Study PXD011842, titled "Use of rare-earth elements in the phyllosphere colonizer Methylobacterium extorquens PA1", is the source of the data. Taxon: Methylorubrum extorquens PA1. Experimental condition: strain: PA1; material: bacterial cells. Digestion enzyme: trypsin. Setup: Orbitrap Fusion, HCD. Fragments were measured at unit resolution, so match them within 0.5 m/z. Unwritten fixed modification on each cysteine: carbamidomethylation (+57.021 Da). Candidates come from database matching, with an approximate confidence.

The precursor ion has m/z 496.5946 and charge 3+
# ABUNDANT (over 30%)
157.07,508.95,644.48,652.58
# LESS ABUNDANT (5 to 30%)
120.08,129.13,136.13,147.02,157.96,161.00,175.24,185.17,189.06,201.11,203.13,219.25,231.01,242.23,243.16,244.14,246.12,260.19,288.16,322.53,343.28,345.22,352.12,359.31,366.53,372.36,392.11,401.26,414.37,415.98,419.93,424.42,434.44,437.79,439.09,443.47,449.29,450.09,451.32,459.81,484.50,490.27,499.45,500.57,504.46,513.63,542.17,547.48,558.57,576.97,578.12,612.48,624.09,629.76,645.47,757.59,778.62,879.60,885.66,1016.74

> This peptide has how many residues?
The peptide has 13 residues.

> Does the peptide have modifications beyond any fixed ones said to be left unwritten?
None.

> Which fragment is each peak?
y1 (147.02); a2 (157.07); b2 (185.17); b3 (242.23); b7(2+) (366.53); y3-17 (401.26); y7(2+) (443.47); y8(2+) (508.95); y4 (547.48); y9(2+) (558.57); y10(2+) (624.09); y5 (644.48); y5 iso1 (645.47); y11(2+) (652.58); y6 (757.59); y7 (885.66); y8 (1016.74)

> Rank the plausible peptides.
{"ALGMVMQLPERDK": "99%"}

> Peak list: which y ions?
y1, y4, y5, y6, y7, y8, y9, y10 and y11.

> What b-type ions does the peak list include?
b2, b3 and b7.